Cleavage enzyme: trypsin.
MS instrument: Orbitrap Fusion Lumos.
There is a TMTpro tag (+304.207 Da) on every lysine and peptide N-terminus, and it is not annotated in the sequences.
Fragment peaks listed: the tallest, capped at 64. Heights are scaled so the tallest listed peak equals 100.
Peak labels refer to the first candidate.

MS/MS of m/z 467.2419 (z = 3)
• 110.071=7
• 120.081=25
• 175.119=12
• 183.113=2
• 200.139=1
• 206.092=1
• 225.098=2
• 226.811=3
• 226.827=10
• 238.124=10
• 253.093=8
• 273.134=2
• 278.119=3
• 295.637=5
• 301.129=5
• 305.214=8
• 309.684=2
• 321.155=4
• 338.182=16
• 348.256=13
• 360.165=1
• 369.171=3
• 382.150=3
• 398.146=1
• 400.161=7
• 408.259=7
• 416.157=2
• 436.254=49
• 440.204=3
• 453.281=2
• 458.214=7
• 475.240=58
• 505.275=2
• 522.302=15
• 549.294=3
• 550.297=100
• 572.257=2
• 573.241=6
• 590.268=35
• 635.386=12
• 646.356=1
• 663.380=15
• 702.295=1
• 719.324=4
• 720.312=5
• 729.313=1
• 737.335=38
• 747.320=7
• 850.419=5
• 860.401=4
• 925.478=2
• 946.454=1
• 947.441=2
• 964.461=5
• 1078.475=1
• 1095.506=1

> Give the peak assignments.
550.297: b2; 475.240: y3; 436.254: b1; 737.335: y5; 590.268: y4; 120.081: imm F; 338.182: y2; 663.380: b3; 522.302: a2; 635.386: a3; 175.119: y1; 238.124: y3 2+; 253.093: int DH; 305.214: whole tag; 110.071: imm H; 458.214: y3-NH3; 408.259: a1; 400.161: int FDH; 573.241: y4-NH3; 964.461: y7; 295.637: y4 2+; 301.129: int HY; 850.419: y6; 720.312: y5-NH3; 719.324: y5-H2O; 321.155: y2-NH3; 369.171: y5 2+; 572.257: y4-H2O; 416.157: int DHY; 947.441: y7-NH3; 273.134: int HY-CO; 925.478: b5; 225.098: int DH-CO; 946.454: y7-H2O; 360.165: y5-H2O 2+; 646.356: b3-NH3

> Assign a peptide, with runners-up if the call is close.
MNIFDHYR
Reliability: 99%

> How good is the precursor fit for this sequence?
The deviation from the calculated m/z of 467.2419 is 0.0 ppm.

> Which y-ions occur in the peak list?
y1, y2, y3, y4, y5, y6 and y7.

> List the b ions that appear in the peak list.
b1, b2, b3 and b5.